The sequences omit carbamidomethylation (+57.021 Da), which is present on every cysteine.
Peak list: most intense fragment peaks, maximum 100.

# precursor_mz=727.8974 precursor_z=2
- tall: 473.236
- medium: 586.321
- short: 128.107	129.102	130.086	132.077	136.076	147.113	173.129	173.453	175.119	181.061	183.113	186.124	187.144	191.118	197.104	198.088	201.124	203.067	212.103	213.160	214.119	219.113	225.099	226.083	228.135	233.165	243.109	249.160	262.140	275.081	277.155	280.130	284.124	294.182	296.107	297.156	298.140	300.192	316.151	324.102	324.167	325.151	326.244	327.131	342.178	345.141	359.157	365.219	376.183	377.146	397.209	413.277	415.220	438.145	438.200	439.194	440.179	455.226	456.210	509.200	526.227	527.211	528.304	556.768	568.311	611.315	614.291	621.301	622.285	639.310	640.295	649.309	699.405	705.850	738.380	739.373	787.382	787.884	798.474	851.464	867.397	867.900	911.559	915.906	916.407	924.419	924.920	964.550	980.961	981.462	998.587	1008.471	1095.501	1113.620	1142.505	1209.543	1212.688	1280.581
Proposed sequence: QNVDSLVIIPNDK
Confidence in the match: 99%
Modifications: none | Formula: C63H107N17O22 | Monoisotopic mass: 1453.7777 Da | Precursor mass error: +1.8 ppm | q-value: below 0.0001 | Protein match: Cell division protein FtsZ (ftsZ, D5RBA6) | Position in protein: 153-165 | Protein's organism: Fusobacterium nucleatum | Order taken from the database: Q1-N2
Explained peaks: 147.113 (y1), 262.140 (y2), 376.183 (y3), 473.236 (y4), 586.321 (y5), 699.405 (y6), 798.474 (y7), 911.559 (y8), 998.587 (y9), 1113.620 (y10), 1212.688 (y11), 243.109 (b2), 342.178 (b3), 129.102 (y1-H2O), 130.086 (y1-NH3), 359.157 (y3-NH3), 455.226 (y4-H2O), 456.210 (y4-NH3), 568.311 (y5-H2O), 225.099 (b2-H2O), 226.083 (b2-NH3), 324.167 (b3-H2O), 325.151 (b3-NH3), 439.194 (b4-H2O), 440.179 (b4-NH3), 526.227 (b5-H2O), 527.211 (b5-NH3), 639.310 (b6-H2O), 640.295 (b6-NH3), 738.380 (b7-H2O), 851.464 (b8-H2O), 964.550 (b9-H2O), 173.129 (internal-SL-CO), 183.113 (internal-SL-H2O), 186.124 (internal-NV-CO), 201.124 (internal-SL), 203.067 (internal-DS), 212.103 (internal-PN), 213.160 (internal-LV), 214.119 (internal-NV), 298.140 (internal-DSL-H2O), 300.192 (internal-SLV), 316.151 (internal-DSL), 326.244 (internal-LVI), 327.131 (internal-PND), 413.277 (internal-SLVI), 415.220 (internal-VDSL)

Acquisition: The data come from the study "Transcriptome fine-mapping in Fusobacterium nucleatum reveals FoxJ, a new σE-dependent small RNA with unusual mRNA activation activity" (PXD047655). The sample was taken from Fusobacterium nucleatum subsp. nucleatum ATCC 23726. Sample conditions: strain: ATCC 23726; material: cells; genome: NZ_CP028109.1. Cleaved with trypsin. The instrument in this experiment was Orbitrap Fusion; ions were fragmented by HCD.